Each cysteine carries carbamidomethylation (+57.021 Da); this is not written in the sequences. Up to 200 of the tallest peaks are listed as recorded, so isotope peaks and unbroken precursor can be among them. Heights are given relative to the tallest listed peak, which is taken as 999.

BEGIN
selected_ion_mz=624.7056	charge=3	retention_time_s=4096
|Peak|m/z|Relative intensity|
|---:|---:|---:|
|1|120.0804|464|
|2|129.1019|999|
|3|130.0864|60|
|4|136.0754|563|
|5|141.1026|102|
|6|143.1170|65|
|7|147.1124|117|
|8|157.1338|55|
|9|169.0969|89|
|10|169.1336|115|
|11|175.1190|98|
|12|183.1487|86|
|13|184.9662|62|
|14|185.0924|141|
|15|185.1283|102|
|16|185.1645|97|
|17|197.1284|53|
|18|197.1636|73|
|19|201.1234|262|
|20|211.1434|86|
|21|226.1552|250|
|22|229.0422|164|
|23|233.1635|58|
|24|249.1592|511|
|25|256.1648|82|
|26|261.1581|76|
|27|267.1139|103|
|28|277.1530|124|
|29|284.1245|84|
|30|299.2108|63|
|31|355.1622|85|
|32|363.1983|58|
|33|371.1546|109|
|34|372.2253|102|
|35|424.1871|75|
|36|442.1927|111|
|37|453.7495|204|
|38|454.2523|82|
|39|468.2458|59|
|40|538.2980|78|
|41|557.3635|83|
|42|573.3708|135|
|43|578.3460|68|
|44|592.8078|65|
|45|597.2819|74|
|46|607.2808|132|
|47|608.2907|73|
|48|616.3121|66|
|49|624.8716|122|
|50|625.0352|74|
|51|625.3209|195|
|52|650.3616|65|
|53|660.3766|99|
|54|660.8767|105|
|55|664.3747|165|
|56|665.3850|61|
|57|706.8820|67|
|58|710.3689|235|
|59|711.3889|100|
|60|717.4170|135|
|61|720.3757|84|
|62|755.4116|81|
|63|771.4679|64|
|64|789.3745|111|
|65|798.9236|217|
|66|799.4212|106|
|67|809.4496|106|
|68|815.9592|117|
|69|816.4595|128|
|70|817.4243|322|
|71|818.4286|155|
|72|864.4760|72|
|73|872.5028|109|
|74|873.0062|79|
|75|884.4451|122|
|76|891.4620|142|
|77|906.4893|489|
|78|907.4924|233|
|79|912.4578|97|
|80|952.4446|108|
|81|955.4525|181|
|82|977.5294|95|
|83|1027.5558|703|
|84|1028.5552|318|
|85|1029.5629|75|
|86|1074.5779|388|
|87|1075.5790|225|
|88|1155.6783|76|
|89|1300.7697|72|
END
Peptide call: KLFLAPKPAPVLESSFK
Probability correct: 99%
Competing matches: -
Modified residues: none
Chemical formula: C91H146N20O22
Calculated mass: 1871.0921 Da
Precursor mass error: +1.6 ppm
Share of listed intensity explained: 36%
Protein: AP-3 complex subunit beta-2 (AP3B2, Q13367)
Position in protein: 601-617
Species: Homo sapiens
Measured neutral mass: 1871.095 Da
Order not fixed by the main ion series: F3-A5, P6-K7, S14-F16
Labelled peaks: {"120.0804": "Imm-F", "129.1019": "y_1-H2O", "130.0864": "y_1-NH3", "147.1124": "y_1", "277.1530": "y_2-NH3", "363.1983": "y_3-H2O", "372.2253": "b_3-NH3", "453.7495": "y_8^2", "454.2523": "y_8^2 iso1", "468.2458": "y_4", "573.3708": "b_5", "597.2819": "y_5", "650.3616": "y_12^2", "710.3689": "y_6", "809.4496": "y_7", "815.9592": "y_15^2", "816.4595": "y_15^2 iso1", "872.5028": "y_16^2", "873.0062": "y_16^2 iso1", "906.4893": "y_8", "907.4924": "y_8 iso1", "977.5294": "y_9", "1074.5779": "y_10", "1075.5790": "y_10 iso1"}

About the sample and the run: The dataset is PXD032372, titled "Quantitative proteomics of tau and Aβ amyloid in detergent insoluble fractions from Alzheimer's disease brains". This one is from Homo sapiens. The sample: material: frontal cortex; clinical group: Alzheimer's disease. The proteins underwent trypsin digestion. Instrument: Orbitrap Eclipse (fragmentation by HCD).